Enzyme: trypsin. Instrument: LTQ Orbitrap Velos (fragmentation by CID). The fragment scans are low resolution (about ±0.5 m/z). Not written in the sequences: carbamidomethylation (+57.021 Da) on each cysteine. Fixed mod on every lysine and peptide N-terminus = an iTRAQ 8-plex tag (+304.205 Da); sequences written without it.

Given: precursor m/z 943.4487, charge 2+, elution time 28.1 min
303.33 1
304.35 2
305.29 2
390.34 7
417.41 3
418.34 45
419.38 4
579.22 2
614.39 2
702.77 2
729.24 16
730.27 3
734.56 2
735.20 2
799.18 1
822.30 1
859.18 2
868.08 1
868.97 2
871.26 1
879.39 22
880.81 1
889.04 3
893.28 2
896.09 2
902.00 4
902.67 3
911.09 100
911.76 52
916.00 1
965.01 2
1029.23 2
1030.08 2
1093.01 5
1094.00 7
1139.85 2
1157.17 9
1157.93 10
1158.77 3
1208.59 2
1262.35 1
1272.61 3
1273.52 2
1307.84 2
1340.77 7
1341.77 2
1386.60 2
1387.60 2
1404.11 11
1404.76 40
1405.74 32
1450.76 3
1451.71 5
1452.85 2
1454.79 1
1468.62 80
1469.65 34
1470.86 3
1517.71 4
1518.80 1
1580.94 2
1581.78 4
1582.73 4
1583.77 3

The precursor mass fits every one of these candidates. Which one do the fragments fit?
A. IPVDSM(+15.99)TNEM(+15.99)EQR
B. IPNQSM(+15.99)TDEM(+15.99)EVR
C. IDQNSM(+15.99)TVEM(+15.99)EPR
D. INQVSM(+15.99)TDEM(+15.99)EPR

Answer: A
Ion matches (b and y): 13 for A, 4 for B, 3 for C and 4 for D.

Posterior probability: 99%
Annotation:
| m/z | ion |
|---|---|
| 390.34 | a1 |
| 418.34 | b1 |
| 419.38 | b1 isotope |
| 729.24 | b4 |
| 730.27 | b4 isotope |
| 1157.17 | y9 |
| 1272.61 | y10 |
| 1273.52 | y10 isotope |
| 1307.84 | b9 |
| 1450.76 | y12-H2O |
| 1451.71 | y12-NH3 |
| 1452.85 | y12-NH3 isotope |
| 1468.62 | y12 |
| 1469.65 | y12 isotope |